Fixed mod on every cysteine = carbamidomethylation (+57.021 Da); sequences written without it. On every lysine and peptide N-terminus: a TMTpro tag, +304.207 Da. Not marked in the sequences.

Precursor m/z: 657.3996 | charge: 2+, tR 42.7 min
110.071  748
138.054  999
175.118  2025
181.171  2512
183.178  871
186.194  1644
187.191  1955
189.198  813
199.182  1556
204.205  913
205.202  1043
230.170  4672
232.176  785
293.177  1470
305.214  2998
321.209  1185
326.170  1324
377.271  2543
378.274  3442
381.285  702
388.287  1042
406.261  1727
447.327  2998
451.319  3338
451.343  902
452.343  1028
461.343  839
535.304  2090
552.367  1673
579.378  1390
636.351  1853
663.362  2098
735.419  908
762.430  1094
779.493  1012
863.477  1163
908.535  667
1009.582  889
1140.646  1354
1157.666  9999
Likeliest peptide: TEGGITK (90%)
PTMs: only the fixed ones
Elemental formula: C45[13C]14H102N10[15N]4O18
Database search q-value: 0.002
Source protein: E3 ubiquitin-protein ligase TRIM9 (Trim9, Q8C7M3)
Taxon: Mus musculus
Matched peaks: y1 = 451.319 | cleaved tag = 305.214 | b2 = 535.304 | b1 = 406.261 | y2 = 552.367 | b6 = 863.477 | b5 = 762.430 | y5 = 779.493 | y6 = 908.535

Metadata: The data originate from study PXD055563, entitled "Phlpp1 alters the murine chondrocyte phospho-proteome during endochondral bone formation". Sampled organism(s): Mus musculus. Experimental condition: material: chondrocytes; extract: total protein (unenriched); fraction: 02. For digestion, trypsin was used. Mass spectrometer: Orbitrap Fusion Lumos.